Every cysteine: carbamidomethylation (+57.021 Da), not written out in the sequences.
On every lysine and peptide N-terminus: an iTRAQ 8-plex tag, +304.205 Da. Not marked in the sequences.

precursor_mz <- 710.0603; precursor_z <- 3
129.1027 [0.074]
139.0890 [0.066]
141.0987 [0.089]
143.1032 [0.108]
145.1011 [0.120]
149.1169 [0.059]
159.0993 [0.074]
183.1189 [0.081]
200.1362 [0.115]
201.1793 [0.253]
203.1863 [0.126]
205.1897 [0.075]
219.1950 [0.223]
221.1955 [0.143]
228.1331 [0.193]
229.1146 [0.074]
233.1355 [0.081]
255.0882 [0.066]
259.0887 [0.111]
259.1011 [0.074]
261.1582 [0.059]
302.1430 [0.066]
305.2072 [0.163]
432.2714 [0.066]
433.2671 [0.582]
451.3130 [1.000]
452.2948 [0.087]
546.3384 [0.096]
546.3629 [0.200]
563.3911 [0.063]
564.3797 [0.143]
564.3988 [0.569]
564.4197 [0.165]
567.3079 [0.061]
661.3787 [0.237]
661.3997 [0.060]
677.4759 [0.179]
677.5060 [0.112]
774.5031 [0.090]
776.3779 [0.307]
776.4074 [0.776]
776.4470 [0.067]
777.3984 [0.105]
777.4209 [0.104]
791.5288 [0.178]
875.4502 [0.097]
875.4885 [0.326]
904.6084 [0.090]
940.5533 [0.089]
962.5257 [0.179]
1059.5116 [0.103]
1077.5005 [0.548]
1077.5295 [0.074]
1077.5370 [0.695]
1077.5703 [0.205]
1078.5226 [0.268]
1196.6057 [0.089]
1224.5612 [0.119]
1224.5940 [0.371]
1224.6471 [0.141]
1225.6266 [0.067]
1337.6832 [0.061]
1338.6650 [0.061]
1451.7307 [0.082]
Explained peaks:
- 451.31: y1+
- 564.40: y2+
- 677.48: y3+
- 791.53: y4+
- 904.61: y5+
- 433.27: b1+
- 546.36: b2+
- 661.38: b3+
- 776.41: b4+
- 875.49: b5+
- 962.53: b6+
- 1077.54: b7+
- 1224.59: b8+
- 1337.68: b9+
- 1451.73: b10+
- 774.50: y4-NH3+
- 1059.51: b7-H2O+
- 1196.61: a8+
- 228.13: int LN
- 261.16: int FL
Top hit: QLDDVSDFLNLIK [0.99]
Elemental formula: C82[13C]14H158N22[15N]2O29; Error: -20.9 ppm; Bonds covered: 12 of 12; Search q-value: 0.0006; Stretches of unproven order: none

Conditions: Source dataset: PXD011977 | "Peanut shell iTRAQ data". Sampled organism(s): Arachis hypogaea. Sample details: run type: fraction series; material: shell; extract: high-pH reversed-phase peptide fraction; itraq channels: mixed treatment conditions. Protease used: trypsin. Instrument for these spectra: TripleTOF 5600.